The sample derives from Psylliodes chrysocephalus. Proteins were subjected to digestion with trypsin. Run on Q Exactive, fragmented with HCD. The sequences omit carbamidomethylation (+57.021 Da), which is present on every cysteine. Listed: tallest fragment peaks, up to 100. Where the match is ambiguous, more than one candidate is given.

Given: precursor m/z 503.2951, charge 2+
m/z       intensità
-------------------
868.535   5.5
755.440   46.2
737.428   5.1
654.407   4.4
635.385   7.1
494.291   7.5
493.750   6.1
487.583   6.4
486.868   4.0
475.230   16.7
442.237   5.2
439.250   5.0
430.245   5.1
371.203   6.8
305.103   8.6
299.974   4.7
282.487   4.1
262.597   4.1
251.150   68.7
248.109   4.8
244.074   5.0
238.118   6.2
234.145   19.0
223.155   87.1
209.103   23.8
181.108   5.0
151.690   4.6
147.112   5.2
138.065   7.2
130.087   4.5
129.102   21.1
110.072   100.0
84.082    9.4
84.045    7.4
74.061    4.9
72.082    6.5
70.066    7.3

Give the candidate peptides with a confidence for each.
HITLVAHSK
Match probability: 99%

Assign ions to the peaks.
immonium V = 72.082, immonium T = 74.061, immonium K-NH3 = 84.082, immonium H = 110.072, y1-H2O = 129.102, y1-NH3 = 130.087, y1 = 147.112, int(AH-CO) = 181.108, int(AH) = 209.103, a2 = 223.155, y2 = 234.145, b2 = 251.150, y3 = 371.203, b8++ = 430.245, y4 = 442.237, precursor-H2O++ = 494.291, b6 = 635.385, y7-H2O = 737.428, y7 = 755.440, y8 = 868.535